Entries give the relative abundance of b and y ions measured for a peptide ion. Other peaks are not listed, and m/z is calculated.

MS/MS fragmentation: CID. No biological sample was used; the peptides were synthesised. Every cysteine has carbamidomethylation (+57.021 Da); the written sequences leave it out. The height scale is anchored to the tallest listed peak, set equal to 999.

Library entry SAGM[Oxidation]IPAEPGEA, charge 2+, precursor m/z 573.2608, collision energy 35
1058.482: 2 y11,
1056.467: 7 b11,
987.445: 5 y10,
930.424: 16 y9,
927.424: 27 b10,
870.403: 5 b9,
783.388: 44 y8,
773.350: 368 b8,
670.304: 999 y7,
644.307: 115 b7,
573.270: 3 b6,
573.251: 3 y6,
502.214: 132 y5,
476.217: 852 b5,
373.172: 378 y4,
363.133: 42 b4,
276.119: 11 y3,
219.098: 4 y2,
216.098: 5 b3

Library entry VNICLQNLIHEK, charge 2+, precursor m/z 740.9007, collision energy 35
1381.726: 10 y11,
1334.688: 156 b11,
1267.683: 206 y10,
1205.646: 392 b10,
1154.599: 695 y9,
1068.587: 314 b9,
994.568: 550 y8,
955.503: 214 b8,
881.484: 554 y7,
842.419: 69 b7,
753.425: 394 y6,
728.376: 147 b6,
691.366: 360 y11²⁺,
667.848: 63 b11²⁺,
639.382: 230 y5,
634.345: 999 y10²⁺,
603.327: 38 b10²⁺,
600.317: 119 b5,
577.803: 235 y9²⁺,
526.298: 357 y4,
487.233: 88 b4,
441.246: 45 y7²⁺,
413.214: 598 y3,
377.216: 16 y6²⁺,
327.203: 133 b3,
276.155: 110 y2,
214.119: 71 b2

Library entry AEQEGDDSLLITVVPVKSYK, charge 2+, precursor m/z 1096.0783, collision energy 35
1881.980: 18 b18,
1863.011: 5 y17,
1794.948: 3 b17,
1733.968: 40 y16,
1676.947: 19 y15,
1666.853: 4 b16,
1561.920: 156 y14,
1470.732: 119 b14,
1446.893: 267 y13,
1371.664: 73 b13,
1359.861: 93 y12,
1272.595: 52 b12,
1246.777: 340 y11,
1171.548: 191 b11,
1133.693: 389 y10,
1060.560: 42 y19²⁺,
1058.464: 176 b10,
1023.026: 74 b19²⁺,
1020.609: 765 y9,
996.038: 82 y18²⁺,
945.380: 69 b9,
941.494: 7 b18²⁺,
932.009: 43 y17²⁺,
919.561: 187 y8,
867.488: 110 y16²⁺,
838.977: 18 y15²⁺,
832.296: 31 b8,
820.493: 500 y7,
781.464: 43 y14²⁺,
745.263: 89 b7,
721.424: 999 y6,
680.434: 19 y12²⁺,
630.237: 33 b6,
624.372: 58 y5,
623.892: 18 y11²⁺,
567.350: 4 y10²⁺,
525.303: 68 y4,
515.210: 9 b5,
458.188: 21 b4,
397.208: 111 y3,
329.146: 10 b3

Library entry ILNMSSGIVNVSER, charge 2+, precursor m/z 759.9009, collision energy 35
1405.710: 5 y13,
1344.683: 29 b13,
1292.626: 170 y12,
1215.640: 64 b12,
1178.583: 171 y11,
1128.608: 390 b11,
1047.543: 699 y10,
1029.540: 115 b10,
960.511: 581 y9,
915.497: 251 b9,
873.479: 571 y8,
816.457: 497 y7,
816.428: 497 b8,
703.373: 999 y6,
703.359: 999 y13²⁺,
703.344: 999 b7,
646.817: 397 y12²⁺,
604.305: 737 y5,
589.795: 18 y11²⁺,
559.291: 93 b5,
524.275: 24 y10²⁺,
490.262: 150 y4,
472.259: 100 b4,
437.243: 2 y8²⁺,
391.194: 394 y3,
341.218: 175 b3,
304.162: 53 y2,
227.175: 25 b2

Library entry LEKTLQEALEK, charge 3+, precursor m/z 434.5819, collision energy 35
1059.604: 1 y9,
1026.583: 8 b9,
931.509: 64 y8,
913.499: 41 b8,
842.462: 11 b7,
830.462: 15 y7,
717.378: 88 y6,
713.419: 41 b6,
594.827: 999 y10²⁺,
589.319: 488 y5,
578.316: 41 b10²⁺,
513.795: 19 b9²⁺,
472.277: 34 b4,
466.258: 10 y8²⁺,
460.277: 257 y4,
457.253: 65 b8²⁺,
421.735: 66 b7²⁺,
415.735: 35 y7²⁺,
389.239: 151 y3,
371.229: 22 b3,
359.193: 73 y6²⁺,
357.213: 127 b6²⁺,
295.163: 6 y5²⁺,
293.184: 34 b5²⁺,
276.155: 53 y2,
243.134: 262 b2,
236.642: 2 b4²⁺,
230.642: 10 y4²⁺,
195.123: 9 y3²⁺,
186.118: 2 b3²⁺,
147.113: 49 y1,
138.581: 1 y2²⁺

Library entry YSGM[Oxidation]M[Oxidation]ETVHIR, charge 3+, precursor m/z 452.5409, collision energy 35
931.354: 16 b8,
901.456: 18 y7,
832.285: 12 b7,
754.421: 23 y6,
731.237: 14 b6,
625.378: 44 y5,
602.195: 380 b5,
596.776: 737 y10²⁺,
591.252: 13 b10²⁺,
553.260: 999 y9²⁺,
524.749: 138 y8²⁺,
455.159: 2 b4,
425.262: 380 y3,
377.714: 17 y6²⁺,
313.193: 45 y5²⁺,
308.124: 6 b3,
288.203: 53 y2,
262.669: 12 y4²⁺,
251.103: 224 b2,
213.135: 42 y3²⁺,
175.119: 42 y1

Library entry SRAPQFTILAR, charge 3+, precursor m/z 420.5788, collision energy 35
901.489: 6 b8,
848.499: 1 y7,
788.405: 67 b7,
720.440: 225 y6,
687.357: 151 b6,
573.372: 403 y5,
543.309: 49 b10²⁺,
540.289: 226 b5,
508.798: 45 y9²⁺,
507.790: 383 b9²⁺,
473.279: 148 y8²⁺,
472.324: 558 y4,
451.248: 737 b8²⁺,
394.706: 606 b7²⁺,
360.724: 285 y6²⁺,
359.240: 999 y3,
344.182: 410 b6²⁺,
315.178: 46 b3,
287.190: 228 y5²⁺,
270.648: 360 b5²⁺,
246.156: 209 y2,
244.140: 24 b2,
236.666: 79 y4²⁺,
206.619: 4 b4²⁺,
180.124: 6 y3²⁺,
175.119: 24 y1,
158.092: 3 b3²⁺

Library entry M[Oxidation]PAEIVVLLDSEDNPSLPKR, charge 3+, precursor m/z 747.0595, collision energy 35
1936.957: 1 b18,
1839.904: 1 b17,
1726.820: 1 b16,
1582.844: 4 y14,
1542.736: 17 b14,
1483.775: 7 y13,
1428.693: 46 b13,
1370.691: 25 y12,
1313.666: 5 b12,
1257.607: 72 y11,
1184.623: 19 b11,
1142.580: 77 y10,
1097.591: 45 b10,
1055.548: 70 y9,
1046.568: 416 y19²⁺,
998.042: 811 y18²⁺,
982.564: 96 b9,
962.523: 857 y17²⁺,
926.505: 130 y8,
898.002: 517 y16²⁺,
869.480: 166 b8,
841.460: 999 y15²⁺,
811.478: 191 y7,
791.925: 485 y14²⁺,
756.396: 124 b7,
697.436: 372 y6,
685.849: 151 y12²⁺,
657.328: 83 b6,
629.307: 176 y11²⁺,
600.383: 74 y5,
571.794: 279 y10²⁺,
558.259: 71 b5,
528.278: 19 y9²⁺,
513.351: 76 y4,
463.756: 34 y8²⁺,
445.175: 74 b4,
406.243: 296 y7²⁺,
400.267: 363 y3,
349.221: 76 y6²⁺,
316.133: 53 b3,
303.214: 4 y2,
300.695: 11 y5²⁺,
257.179: 2 y4²⁺,
245.095: 52 b2